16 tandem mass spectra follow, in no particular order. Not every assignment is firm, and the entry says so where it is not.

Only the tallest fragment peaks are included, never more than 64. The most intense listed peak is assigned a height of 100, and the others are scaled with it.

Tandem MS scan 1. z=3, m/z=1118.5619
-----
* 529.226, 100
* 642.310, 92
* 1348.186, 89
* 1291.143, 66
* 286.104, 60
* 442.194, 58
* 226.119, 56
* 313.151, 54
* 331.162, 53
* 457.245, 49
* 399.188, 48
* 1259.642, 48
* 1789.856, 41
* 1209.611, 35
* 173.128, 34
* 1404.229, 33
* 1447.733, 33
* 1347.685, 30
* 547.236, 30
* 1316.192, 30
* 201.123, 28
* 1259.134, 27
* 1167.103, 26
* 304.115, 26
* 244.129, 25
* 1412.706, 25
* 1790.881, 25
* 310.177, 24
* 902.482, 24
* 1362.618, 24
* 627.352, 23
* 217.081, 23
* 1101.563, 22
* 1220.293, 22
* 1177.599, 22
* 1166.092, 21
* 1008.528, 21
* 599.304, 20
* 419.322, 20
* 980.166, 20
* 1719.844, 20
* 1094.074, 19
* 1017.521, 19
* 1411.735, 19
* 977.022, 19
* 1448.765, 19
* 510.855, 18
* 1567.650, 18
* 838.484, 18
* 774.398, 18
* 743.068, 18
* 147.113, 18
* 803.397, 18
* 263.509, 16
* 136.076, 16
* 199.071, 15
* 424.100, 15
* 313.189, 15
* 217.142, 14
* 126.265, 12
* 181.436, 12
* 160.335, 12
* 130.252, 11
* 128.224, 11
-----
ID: [+42.0106]-SISESILYSSIDLLADKLEESDKM[+15.9949]AVFYK at M+1
Confidence: very strong
Monoisotopic mass: 3351.6684 Da
Ion assignments:
ion	m/z
Imm-Y	136.08
y1	147.11
int SES-H2O	286.10
int SES	304.12
y2	310.18
int SDK-H2O	313.15
int SDK	331.16
y3	457.25
y5	627.35
y7-CH4SO	838.48
y7	902.48
y17(2+)	1008.53
y8	1017.52
y20(2+)	1166.09
y21-CH4SO(2+)	1177.60
y21(2+)	1209.61
y22-CH4SO(2+)	1259.13
y22-CH4SO(2+)+i	1259.64
y22(2+)	1291.14
y23(2+)	1347.69
y23(2+)+i	1348.19
y11	1362.62
y24(2+)	1404.23
y25(2+)	1447.73
y15	1789.86
y15+i	1790.88

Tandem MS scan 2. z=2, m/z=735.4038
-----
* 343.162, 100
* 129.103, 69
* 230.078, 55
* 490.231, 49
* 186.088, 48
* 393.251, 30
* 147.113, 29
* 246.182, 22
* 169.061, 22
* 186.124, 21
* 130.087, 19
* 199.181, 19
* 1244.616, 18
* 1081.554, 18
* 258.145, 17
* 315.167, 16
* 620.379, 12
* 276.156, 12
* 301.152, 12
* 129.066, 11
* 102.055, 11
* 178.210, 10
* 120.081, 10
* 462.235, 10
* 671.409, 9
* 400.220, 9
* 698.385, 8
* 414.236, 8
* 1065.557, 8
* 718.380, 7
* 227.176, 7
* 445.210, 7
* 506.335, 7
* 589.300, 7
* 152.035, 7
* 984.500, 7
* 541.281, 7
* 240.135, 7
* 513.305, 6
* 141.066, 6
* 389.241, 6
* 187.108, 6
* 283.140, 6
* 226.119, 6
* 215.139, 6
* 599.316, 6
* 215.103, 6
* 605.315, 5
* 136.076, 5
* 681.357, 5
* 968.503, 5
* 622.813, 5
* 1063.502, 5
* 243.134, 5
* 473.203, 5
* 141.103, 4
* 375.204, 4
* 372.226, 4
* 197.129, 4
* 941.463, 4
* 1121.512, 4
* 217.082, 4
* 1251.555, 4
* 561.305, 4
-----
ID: no peptide assigned

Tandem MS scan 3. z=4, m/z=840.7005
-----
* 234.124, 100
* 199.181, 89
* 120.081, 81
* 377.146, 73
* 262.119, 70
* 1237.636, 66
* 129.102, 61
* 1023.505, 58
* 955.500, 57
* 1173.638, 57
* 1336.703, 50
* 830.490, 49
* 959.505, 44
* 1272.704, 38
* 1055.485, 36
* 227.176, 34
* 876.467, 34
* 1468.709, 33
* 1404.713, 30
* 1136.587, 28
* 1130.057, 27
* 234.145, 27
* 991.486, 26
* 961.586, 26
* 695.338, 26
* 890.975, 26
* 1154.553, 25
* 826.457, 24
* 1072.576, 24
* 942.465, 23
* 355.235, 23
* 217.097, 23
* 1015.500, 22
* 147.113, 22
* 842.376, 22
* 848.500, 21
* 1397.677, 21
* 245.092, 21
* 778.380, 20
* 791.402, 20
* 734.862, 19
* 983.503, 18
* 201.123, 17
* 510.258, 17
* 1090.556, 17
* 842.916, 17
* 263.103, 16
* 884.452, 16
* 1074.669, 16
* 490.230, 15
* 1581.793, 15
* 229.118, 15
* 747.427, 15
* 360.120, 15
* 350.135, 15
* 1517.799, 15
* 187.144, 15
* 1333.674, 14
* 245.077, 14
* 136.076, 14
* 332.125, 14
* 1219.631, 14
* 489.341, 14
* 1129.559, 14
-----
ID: LIQLDKHILIDSFDEEIVTIM[+15.9949]EEELTKK at M+1
Confidence: very strong
Monoisotopic mass: 3357.7629 Da
Ion assignments:
ion	m/z
Imm-F	120.08
y1-H2O	129.10
y1	147.11
a2	199.18
b2	227.18
int DSF-H2O	332.13
int DSF	350.14
b3	355.24
y4	489.34
y6	747.43
b14(2+)	826.46
b7-H2O	830.49
b7	848.50
y7	876.47
b15(2+)	890.98
b16(2+)	955.50
y8-CH4SO	959.51
b8	961.59
y8	1023.51
y9-CH4SO	1072.58
b9	1074.67
y9	1136.59
y10-CH4SO	1173.64
y10-H2O	1219.63
y10	1237.64
y11-CH4SO	1272.70
y11	1336.70

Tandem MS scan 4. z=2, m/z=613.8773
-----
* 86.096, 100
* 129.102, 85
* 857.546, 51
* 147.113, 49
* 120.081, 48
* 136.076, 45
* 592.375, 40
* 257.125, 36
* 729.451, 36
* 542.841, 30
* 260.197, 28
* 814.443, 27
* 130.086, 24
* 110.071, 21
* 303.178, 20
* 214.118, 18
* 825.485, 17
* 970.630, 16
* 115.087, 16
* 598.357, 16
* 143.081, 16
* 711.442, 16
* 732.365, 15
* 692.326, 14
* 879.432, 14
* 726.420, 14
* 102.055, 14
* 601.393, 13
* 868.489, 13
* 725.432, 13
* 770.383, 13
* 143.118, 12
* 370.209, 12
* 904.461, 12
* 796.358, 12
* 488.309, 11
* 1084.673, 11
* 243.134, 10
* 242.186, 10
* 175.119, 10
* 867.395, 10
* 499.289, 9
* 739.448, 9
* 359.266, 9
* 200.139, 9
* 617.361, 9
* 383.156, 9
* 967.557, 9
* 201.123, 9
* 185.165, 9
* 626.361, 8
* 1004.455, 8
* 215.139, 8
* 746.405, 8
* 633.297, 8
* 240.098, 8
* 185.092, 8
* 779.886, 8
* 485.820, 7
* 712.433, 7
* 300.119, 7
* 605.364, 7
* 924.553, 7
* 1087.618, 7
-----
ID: [+42.0106]-VN[+0.9840]LKQIEVIK
Confidence: strong
Monoisotopic mass: 1225.7282 Da
Ion assignments:
ion	m/z
Imm-L/I	86.10
Imm-E	102.06
y1-H2O	129.10
y1-NH3	130.09
y1	147.11
y2-H2O	242.19
y2	260.20
y3	359.27
y8(2+)	485.82
y4	488.31
int KQIE	499.29
y5	601.39
p-NH3(2+)	605.36
y6-H2O	711.44
y6-NH3	712.43
y6	729.45
y7	857.55
b8	967.56
y8	970.63

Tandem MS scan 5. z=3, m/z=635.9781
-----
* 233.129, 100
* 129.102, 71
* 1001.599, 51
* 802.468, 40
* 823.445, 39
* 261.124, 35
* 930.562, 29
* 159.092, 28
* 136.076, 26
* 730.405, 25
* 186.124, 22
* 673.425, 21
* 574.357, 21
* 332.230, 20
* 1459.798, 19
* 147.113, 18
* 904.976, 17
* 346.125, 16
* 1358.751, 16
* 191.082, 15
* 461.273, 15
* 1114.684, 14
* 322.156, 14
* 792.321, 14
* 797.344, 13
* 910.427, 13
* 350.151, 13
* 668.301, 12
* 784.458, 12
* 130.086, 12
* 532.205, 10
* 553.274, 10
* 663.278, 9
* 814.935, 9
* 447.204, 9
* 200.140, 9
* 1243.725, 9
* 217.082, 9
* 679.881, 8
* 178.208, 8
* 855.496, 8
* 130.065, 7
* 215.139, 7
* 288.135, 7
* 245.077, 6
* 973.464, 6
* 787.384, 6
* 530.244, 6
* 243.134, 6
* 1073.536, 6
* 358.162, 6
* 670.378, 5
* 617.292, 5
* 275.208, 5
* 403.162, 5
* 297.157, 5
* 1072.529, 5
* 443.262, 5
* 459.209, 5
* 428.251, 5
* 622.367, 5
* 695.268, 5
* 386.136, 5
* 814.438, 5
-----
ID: YW[+15.9949]T[+79.9663]DEIAKEVLEGKK at M+1
Confidence: weak
Other possibilities: Y[+79.9663]W[+15.9949]TDEIAKEVLEGKK at M+1, very weak
Ion assignments, taking the likeliest candidate:
ion	m/z
y1-H2O	129.10
y1-NH3	130.09
Imm-Y	136.08
y1	147.11
Imm-W	159.09
y2	275.21
y3	332.23
int DEI	358.16
int AKEV	428.25
y4-H2O	443.26
y4	461.27
y5	574.36
b10-H3PO4(2+)	617.29
y11(2+)	622.37
y6	673.43
y12(2+)	679.88
y7-H2O	784.46
y7	802.47
y8	930.56
y9	1001.60
y10	1114.68
y11	1243.73
y12	1358.75

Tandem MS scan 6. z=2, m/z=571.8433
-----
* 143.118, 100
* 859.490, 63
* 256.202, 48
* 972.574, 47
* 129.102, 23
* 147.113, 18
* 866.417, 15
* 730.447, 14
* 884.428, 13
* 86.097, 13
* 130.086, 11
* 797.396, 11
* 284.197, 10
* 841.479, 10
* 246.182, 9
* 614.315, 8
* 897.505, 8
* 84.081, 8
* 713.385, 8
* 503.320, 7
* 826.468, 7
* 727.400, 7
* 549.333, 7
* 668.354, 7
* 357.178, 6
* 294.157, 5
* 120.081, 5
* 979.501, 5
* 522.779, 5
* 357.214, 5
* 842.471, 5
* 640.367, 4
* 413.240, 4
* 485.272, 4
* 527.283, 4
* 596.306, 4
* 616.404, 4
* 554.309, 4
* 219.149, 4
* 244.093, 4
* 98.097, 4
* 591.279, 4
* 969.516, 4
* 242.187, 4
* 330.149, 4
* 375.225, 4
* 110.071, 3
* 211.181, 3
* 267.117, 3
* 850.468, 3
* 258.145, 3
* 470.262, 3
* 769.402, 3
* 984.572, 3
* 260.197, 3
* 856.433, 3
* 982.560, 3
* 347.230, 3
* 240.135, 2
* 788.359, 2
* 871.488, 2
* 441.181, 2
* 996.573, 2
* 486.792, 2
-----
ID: [+42.0106]-KLAN[+0.9840]GKLEVK
Confidence: strong
Other possibilities: [+42.0106]-KLAN[+0.9840]GLKEVK, very weak
Monoisotopic mass: 1141.6707 Da
Ion assignments, taking the likeliest candidate:
ion	m/z
Imm-K-NH3	84.08
Imm-L/I	86.10
y1-H2O	129.10
y1-NH3	130.09
a1	143.12
y1	147.11
int KL	242.19
int AN[+0.9840]G	244.09
y2	246.18
a2	256.20
b2	284.20
int LAN[+0.9840]G	357.18
y3-H2O	357.21
y3	375.23
b4	470.26
y9(2+)	486.79
b5	527.28
y5	616.40
y8-H2O	841.48
y8-NH3	842.47
y8	859.49
b8	897.51
y9	972.57
b9	996.57

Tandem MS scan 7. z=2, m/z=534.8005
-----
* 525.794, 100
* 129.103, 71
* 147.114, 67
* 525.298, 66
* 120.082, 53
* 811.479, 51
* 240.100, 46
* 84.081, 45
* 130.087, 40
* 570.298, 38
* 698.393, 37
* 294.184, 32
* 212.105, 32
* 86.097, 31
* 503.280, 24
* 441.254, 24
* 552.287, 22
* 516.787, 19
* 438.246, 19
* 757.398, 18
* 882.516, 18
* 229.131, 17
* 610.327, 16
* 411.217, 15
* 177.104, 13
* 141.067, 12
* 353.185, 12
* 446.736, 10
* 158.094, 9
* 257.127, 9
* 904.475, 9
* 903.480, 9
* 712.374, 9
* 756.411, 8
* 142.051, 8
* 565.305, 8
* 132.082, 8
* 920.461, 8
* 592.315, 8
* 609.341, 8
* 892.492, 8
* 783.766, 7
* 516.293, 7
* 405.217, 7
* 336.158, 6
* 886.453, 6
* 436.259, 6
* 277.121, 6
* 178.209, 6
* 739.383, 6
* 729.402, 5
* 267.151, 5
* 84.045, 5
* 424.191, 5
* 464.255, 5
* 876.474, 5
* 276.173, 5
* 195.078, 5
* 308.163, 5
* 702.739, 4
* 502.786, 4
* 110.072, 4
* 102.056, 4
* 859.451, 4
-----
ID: not identified

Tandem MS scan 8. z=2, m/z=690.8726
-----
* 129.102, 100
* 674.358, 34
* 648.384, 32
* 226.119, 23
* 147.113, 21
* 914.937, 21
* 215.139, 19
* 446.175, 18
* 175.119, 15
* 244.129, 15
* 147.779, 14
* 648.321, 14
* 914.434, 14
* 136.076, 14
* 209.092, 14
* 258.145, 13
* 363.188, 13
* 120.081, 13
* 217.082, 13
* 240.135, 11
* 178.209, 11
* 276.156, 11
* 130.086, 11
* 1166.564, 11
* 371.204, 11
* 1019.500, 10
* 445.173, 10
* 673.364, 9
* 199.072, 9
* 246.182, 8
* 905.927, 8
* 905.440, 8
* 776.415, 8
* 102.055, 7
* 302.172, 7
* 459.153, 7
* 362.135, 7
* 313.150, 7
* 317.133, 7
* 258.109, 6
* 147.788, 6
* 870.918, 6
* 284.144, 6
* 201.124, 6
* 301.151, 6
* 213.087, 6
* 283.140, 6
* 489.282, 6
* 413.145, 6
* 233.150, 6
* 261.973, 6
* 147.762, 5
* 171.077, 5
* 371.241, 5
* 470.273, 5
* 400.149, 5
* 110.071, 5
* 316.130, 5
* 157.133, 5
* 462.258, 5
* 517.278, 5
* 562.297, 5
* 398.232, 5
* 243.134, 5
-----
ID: not identified

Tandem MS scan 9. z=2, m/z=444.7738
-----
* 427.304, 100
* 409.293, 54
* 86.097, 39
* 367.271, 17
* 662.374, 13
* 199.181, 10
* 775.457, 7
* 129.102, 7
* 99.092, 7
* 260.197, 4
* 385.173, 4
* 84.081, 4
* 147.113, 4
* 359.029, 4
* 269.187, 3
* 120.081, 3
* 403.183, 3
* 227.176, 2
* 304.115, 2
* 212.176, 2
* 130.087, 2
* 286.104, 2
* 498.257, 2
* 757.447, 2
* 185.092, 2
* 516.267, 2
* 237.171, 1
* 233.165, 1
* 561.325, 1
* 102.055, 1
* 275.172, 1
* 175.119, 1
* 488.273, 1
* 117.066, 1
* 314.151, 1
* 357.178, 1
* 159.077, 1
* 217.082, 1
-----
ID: ILSSN[+0.9840]KIL
Confidence: very strong
Monoisotopic mass: 887.5328 Da
Ion assignments:
ion	m/z
Imm-K-NH3	84.08
Imm-L/I	86.10
a2	199.18
b2	227.18
int LSSN[+0.9840]	403.18
a5	488.27
b5-H2O	498.26
b5	516.27
y6	662.37
b7	757.45
y7	775.46

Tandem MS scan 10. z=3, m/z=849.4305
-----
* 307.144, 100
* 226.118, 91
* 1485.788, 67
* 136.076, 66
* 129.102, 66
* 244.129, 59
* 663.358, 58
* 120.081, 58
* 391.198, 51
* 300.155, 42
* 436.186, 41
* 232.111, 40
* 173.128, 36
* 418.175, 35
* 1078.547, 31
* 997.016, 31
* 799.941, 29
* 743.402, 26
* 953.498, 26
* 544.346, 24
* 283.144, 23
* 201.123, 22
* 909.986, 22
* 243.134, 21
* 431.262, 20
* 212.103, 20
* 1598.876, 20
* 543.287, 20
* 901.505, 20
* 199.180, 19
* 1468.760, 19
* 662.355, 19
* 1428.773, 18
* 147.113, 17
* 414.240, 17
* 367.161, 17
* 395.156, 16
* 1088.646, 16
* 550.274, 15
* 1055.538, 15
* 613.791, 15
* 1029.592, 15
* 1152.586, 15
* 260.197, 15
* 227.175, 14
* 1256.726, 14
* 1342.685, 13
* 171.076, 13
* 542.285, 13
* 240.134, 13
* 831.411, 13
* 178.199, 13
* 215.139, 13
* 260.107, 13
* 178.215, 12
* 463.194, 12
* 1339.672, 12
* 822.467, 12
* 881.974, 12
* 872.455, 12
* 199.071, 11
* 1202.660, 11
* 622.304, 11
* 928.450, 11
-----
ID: [+42.0106]-SIFYSSGYIGGDNLKDEILGNLK at M+1
Confidence: very strong
Monoisotopic mass: 2544.2748 Da
Ion assignments:
ion	m/z
Imm-F	120.08
y1-H2O	129.10
Imm-Y	136.08
y1	147.11
a2	215.14
b2	243.13
y2	260.20
int GYIG	391.20
int YSSG	395.16
y4	431.26
y5	544.35
y14(2+)	743.40
y15(2+)	799.94
y8	901.51
y17(2+)	909.99
y18(2+)	953.50
y19(2+)	997.02
y9	1029.59
y20(2+)	1078.55
y11	1256.73
y13	1428.77
y14-NH3	1468.76
y14	1485.79
y15	1598.88

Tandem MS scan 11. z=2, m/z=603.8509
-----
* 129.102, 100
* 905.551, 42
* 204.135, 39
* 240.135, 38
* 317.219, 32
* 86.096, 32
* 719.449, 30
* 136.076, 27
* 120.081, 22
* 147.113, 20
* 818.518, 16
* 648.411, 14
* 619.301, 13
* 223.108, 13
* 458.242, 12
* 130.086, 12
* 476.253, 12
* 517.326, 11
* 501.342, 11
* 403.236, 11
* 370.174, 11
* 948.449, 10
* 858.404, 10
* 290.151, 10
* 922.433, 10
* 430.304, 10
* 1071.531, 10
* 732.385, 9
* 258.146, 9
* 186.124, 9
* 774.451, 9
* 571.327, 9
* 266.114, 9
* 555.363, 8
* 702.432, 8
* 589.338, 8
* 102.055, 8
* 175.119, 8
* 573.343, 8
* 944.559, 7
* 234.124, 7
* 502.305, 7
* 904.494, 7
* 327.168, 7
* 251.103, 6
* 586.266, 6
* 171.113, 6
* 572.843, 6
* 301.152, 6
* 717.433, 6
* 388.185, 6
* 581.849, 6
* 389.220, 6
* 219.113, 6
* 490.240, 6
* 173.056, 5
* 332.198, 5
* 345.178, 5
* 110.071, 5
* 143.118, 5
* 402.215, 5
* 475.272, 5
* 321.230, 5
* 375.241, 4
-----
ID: [+42.0106]-EKSVAFAIIGK at M+2
Confidence: strong
Monoisotopic mass: 1203.6863 Da
Ion assignments:
ion	m/z
Imm-L/I	86.10
Imm-E	102.06
Imm-F	120.08
y1-H2O	129.10
y1-NH3	130.09
y1	147.11
y2-H2O	186.12
y2	204.14
int SVA-H2O	240.14
int SVA	258.15
int AFA	290.15
y3	317.22
int FAI	332.20
int VAFA	389.22
int AFAI	403.24
y4	430.30
y5	501.34
y10(2+)	517.33
y6	648.41
y7	719.45
y8	818.52
y9	905.55

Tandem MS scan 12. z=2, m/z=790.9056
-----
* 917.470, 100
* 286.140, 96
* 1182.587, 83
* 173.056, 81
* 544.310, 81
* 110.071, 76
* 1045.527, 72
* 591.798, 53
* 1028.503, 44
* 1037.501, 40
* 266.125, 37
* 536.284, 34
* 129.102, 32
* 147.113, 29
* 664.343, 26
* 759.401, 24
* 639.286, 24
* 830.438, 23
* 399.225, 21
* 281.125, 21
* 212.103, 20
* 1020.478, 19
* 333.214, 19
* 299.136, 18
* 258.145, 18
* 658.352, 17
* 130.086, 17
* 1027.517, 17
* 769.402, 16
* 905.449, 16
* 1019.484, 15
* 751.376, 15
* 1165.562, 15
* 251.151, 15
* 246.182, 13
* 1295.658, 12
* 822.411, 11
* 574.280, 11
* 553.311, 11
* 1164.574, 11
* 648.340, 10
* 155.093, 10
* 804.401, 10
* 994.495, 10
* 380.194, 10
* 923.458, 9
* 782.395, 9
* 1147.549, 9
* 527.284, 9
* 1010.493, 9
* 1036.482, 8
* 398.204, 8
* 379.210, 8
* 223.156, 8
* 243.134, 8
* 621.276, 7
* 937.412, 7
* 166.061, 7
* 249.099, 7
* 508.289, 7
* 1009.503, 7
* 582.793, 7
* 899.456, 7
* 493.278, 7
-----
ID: [+42.0106]-EIIHQSATNPNSVK at M+1
Confidence: strong
Monoisotopic mass: 1578.8002 Da
Ion assignments:
ion	m/z
Imm-H	110.07
y1-H2O	129.10
y1-NH3	130.09
y1	147.11
int NP	212.10
int IH-CO	223.16
y2	246.18
int IH	251.15
int HQ	266.13
int PNS-H2O	281.13
int PNS	299.14
y3	333.21
int IHQ	379.21
int PNSV	398.20
y5-NH3	527.28
y5	544.31
y11-H2O(2+)	582.79
y11(2+)	591.80
y12(2+)	648.34
y6	658.35
y7	759.40
y8	830.44
y9-H2O	899.46
y9	917.47
b9-NH3	1019.48
b9-NH3+i	1020.48
y10-H2O	1027.52
y10-NH3	1028.50
y10	1045.53
y11-H2O	1164.57
y11-NH3	1165.56
y11	1182.59

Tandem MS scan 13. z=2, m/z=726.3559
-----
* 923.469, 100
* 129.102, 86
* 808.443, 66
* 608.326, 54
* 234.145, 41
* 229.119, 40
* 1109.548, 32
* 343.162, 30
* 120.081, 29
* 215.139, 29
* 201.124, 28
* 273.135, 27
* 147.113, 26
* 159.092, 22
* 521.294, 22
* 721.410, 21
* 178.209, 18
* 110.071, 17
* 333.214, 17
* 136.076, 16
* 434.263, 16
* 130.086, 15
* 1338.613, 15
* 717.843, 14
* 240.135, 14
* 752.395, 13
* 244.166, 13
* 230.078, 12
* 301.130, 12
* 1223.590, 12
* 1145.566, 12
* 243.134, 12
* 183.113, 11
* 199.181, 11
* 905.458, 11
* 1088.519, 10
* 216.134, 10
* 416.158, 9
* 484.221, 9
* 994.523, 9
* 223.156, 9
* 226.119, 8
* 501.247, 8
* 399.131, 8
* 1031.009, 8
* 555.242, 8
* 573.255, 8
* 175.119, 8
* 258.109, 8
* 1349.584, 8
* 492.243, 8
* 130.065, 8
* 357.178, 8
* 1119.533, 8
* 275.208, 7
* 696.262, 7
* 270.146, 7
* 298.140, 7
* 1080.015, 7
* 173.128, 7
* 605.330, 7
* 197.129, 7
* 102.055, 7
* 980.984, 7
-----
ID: no peptide assigned

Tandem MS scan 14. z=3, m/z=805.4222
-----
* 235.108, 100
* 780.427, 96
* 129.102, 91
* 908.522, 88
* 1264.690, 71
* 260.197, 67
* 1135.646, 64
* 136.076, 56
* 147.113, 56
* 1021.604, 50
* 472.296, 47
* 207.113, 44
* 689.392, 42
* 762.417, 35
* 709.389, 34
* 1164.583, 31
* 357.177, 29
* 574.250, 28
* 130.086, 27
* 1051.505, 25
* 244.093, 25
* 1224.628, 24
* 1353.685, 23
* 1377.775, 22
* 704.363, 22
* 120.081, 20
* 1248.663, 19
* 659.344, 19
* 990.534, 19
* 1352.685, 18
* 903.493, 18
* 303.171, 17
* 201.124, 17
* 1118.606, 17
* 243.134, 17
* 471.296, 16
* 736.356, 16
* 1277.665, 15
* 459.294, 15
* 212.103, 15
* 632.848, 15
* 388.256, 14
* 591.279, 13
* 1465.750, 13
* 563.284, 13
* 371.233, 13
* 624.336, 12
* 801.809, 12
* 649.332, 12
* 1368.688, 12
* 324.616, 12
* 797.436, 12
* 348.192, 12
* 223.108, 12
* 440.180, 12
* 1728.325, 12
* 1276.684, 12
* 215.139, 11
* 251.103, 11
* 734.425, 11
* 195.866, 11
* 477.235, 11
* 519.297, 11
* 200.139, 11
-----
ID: [+42.0106]-SIKN[+0.9840]STEYAIENLKASYAQIK
Confidence: weak
Other possibilities: [+42.0106]-SIKNSTEYAIENLKASYAQIK at M+1, weak
Ion assignments, taking the likeliest candidate:
ion	m/z
y1-H2O	129.10
y1-NH3	130.09
Imm-Y	136.08
y1	147.11
int KA	200.14
int YA-CO	207.11
a2	215.14
int SY-CO	223.11
int YA	235.11
b2	243.13
int EN	244.09
int SY	251.10
y2	260.20
y5-NH3(2+)	303.17
int YAI	348.19
int IEN	357.18
b3	371.23
y3	388.26
y4	459.29
int EYAI	477.24
y11-NH3(2+)	624.34
y11(2+)	632.85
y12(2+)	689.39
y6	709.39
y7-H2O	762.42
y7	780.43
y14-H2O(2+)	797.44
y8	908.52
y9	1021.60
y10	1135.65
y11	1264.69
y12	1377.78

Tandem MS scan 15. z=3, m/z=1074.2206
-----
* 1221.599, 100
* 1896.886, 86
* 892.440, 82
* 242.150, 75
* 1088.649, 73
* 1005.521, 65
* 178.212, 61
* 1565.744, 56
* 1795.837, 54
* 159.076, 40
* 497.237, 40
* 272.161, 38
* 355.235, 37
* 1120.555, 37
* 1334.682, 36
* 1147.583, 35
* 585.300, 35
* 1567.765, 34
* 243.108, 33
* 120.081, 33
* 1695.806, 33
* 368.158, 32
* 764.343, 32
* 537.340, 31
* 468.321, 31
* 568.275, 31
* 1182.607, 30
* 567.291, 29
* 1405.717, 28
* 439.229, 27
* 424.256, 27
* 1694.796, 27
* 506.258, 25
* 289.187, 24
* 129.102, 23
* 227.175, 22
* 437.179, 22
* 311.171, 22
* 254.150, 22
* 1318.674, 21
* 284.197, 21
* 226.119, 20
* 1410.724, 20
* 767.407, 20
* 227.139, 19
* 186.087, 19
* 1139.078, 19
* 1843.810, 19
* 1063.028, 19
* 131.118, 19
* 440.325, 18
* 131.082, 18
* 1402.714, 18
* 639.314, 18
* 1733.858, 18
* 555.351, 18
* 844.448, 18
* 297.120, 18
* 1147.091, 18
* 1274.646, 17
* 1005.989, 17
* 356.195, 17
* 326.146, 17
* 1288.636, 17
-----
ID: SALQNAASIAGLLLTTEC[+57.0215]AITDIKEEKNTSG at M+1
Confidence: strong
Monoisotopic mass: 3218.6340 Da
Ion assignments:
ion	m/z
a2	131.08
b2	159.08
int NA	186.09
int LL	227.18
int LQ	242.15
int QN	243.11
b3-H2O	254.15
b3	272.16
int GLL	284.20
int IAGL	355.24
int LQN	356.20
b5-NH3	497.24
y5	506.26
b6-H2O	567.29
b6-NH3	568.28
b6	585.30
b7-NH3	639.31
y7	764.34
y8	892.44
y9	1005.52
y10	1120.56
y21(2+)	1147.09
y21(2+)+i	1147.58
y22(2+)	1182.61
y11	1221.60
y12	1334.68
y13	1405.72
y27(2+)	1410.72
y14	1565.74
y15	1694.80
y15+i	1695.81
y16	1795.84
y17	1896.89

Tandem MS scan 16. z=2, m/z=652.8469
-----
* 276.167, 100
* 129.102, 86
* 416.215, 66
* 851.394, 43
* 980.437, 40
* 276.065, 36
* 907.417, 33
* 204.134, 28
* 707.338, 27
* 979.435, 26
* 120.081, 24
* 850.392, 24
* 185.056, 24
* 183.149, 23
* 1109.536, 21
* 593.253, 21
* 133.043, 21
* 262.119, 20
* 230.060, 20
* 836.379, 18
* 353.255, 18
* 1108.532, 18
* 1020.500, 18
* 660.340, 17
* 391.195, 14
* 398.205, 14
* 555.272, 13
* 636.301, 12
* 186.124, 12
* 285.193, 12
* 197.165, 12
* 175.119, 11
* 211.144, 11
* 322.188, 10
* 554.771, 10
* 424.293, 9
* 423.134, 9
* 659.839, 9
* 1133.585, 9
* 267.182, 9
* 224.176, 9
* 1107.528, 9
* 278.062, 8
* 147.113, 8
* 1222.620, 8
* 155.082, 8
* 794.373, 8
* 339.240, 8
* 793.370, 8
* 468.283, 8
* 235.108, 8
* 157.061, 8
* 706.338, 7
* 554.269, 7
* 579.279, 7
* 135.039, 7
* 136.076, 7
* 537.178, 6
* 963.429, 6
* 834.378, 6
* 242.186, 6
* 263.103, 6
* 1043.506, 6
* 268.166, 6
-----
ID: unassigned

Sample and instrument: The sample comes from Borreliella burgdorferi. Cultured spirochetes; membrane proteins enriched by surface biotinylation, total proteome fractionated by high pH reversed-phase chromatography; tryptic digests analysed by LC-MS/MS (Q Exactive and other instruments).